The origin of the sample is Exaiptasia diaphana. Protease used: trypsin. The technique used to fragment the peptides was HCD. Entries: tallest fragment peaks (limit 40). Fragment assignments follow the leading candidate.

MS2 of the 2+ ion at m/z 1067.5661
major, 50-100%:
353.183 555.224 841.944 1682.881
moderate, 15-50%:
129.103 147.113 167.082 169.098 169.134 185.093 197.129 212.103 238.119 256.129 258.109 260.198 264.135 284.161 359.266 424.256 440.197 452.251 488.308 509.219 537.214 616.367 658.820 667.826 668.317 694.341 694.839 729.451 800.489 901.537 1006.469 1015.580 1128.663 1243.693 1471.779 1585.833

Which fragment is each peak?
147.113 is y1+, 260.198 is y2+, 359.266 is y3+, 488.308 is y4+, 616.367 is y5+, 729.451 is y6+, 800.489 is y7+, 901.537 is y8+, 1015.580 is y9+, 1128.663 is y10+, 1243.693 is y11+, 1471.779 is y13+, 1585.833 is y15+, 1682.881 is y16+, 841.944 is y16++, 197.129 is b2+, 284.161 is b3+, 452.251 is b5+, 1006.469 is b11+, 129.103 is y1-H2O+, 169.134 is a2+, 424.256 is a5+, 167.082 is internal-PS-H2O, 169.098 is internal-PA, 185.093 is internal-PS, 212.103 is internal-PGG, 238.119 is internal-SPA-H2O, 256.129 is internal-SPA, 258.109 is internal-QE, 353.183 is internal-PSPA, 440.197 is internal-PGGPM, 555.224 is internal-PGGPMD

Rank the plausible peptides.
VPSPAPGGPMDINTALQEVLK
Probability: 0.99

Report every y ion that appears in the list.
y1, y2, y3, y4, y5, y6, y7, y8, y9, y10, y11, y13, y15 and y16.

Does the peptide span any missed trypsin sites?
No.

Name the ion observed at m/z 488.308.
At m/z 488.308: y4+, corresponding to the last 4 residues (EVLK), charge 1+.